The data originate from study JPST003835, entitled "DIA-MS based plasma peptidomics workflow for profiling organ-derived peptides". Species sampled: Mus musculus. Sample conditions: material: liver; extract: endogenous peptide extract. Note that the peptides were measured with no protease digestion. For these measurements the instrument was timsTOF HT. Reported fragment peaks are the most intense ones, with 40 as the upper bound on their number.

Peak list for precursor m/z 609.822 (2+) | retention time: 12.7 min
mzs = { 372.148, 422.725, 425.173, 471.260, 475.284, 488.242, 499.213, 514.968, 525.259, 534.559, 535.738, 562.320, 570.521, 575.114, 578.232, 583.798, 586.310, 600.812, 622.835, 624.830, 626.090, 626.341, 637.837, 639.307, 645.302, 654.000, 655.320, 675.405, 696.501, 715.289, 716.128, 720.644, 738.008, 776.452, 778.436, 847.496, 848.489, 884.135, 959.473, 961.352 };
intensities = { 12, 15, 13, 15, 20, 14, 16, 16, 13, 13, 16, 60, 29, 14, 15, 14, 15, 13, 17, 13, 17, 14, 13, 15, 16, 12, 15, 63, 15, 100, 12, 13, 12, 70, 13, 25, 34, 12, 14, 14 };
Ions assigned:
475.28: y4
562.32: y5
675.41: y6
776.45: y7
847.50: y8
372.15: b3
959.47: b9
425.17: b4-H2O
639.31: b6-H2O
600.81: prec-H2O 2+
Proposed sequence: ENQATISSKLQ (0.99)
PTMs: none
Theoretical neutral mass: 1217.6252 Da
Explained intensity: 36%
Bonds covered: 6 of 10
Protein: Albumin (Alb, P07724)
Protein positions: 290-300
Residues whose order the peaks leave open: E1-Q3, S8-K9, L10-Q11